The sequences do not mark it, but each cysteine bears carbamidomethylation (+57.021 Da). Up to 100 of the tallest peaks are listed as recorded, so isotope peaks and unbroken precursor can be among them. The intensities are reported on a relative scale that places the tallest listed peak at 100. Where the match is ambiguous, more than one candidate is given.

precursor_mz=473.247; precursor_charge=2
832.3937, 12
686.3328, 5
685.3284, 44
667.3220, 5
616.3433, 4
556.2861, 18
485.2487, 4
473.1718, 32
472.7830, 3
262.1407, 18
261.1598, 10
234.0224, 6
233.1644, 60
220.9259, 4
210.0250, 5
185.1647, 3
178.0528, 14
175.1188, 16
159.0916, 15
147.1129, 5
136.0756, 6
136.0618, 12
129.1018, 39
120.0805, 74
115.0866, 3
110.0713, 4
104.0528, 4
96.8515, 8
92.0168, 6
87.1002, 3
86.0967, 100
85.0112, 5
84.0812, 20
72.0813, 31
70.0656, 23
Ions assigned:
y1 +R: 175.1188
y3 +YF: 485.2487
y4 +A: 556.2861
y5 +E: 685.3284
y6 +F: 832.3937
b2 +LF: 261.1598
y5-H2O: 667.3220
a2: 233.1644
imm(L/I): 86.0967
imm(F): 120.0805
imm(Y): 136.0756
imm(L/I) isotope: 87.1002
y5 isotope: 686.3328
Peptide matches:
1) LFEAYFR [0.99]
Mods: none
Formula: C47H64N10O11
Share of listed intensity explained: 57%
Cleavages seen: 5 of 6
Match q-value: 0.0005
Taxon: Pseudomonas aeruginosa

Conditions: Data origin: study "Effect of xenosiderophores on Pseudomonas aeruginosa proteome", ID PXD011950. The sample was sourced from Pseudomonas aeruginosa PAO1. The sample: strain: PAO1; material: cell lysate; medium: iron-starvation medium. The digesting enzyme was trypsin. Measurements were performed with Q Exactive as the instrument.